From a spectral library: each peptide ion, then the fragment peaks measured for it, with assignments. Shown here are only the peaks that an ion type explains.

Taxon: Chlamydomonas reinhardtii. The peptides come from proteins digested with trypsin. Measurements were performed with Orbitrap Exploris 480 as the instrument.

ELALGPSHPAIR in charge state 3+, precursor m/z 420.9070
m/z 157.134 intensiteit 27 internal-LA-CO
m/z 175.120 intensiteit 20 y1
m/z 185.129 intensiteit 8 internal-LA
m/z 215.139 intensiteit 88 a2
m/z 225.124 intensiteit 8 b2-H2O
m/z 243.134 intensiteit 29 b2
m/z 297.180 intensiteit 20 y5++
m/z 389.223 intensiteit 28 y7++
m/z 417.733 intensiteit 76 y8++
m/z 456.294 intensiteit 100 y4
m/z 474.276 intensiteit 19 y9++
m/z 593.352 intensiteit 17 y5
m/z 680.384 intensiteit 31 y6
m/z 777.439 intensiteit 10 y7
m/z 834.456 intensiteit 25 y8
Match confidence: 99%

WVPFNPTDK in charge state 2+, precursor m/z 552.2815
m/z 159.092 intensiteit 19 imm. W
m/z 217.134 intensiteit 9 internal-PF-CO
m/z 245.130 intensiteit 9 internal-PF
m/z 258.160 intensiteit 73 a2
m/z 286.156 intensiteit 12 b2
m/z 359.172 intensiteit 15 internal-PFN
m/z 409.706 intensiteit 31 y7++
m/z 442.232 intensiteit 6 y4-H2O
m/z 460.241 intensiteit 39 y4
m/z 574.285 intensiteit 24 y5
m/z 672.302 intensiteit 7 internal-PFNPTD
m/z 721.352 intensiteit 21 y6
m/z 818.405 intensiteit 100 y7
Match confidence: 98%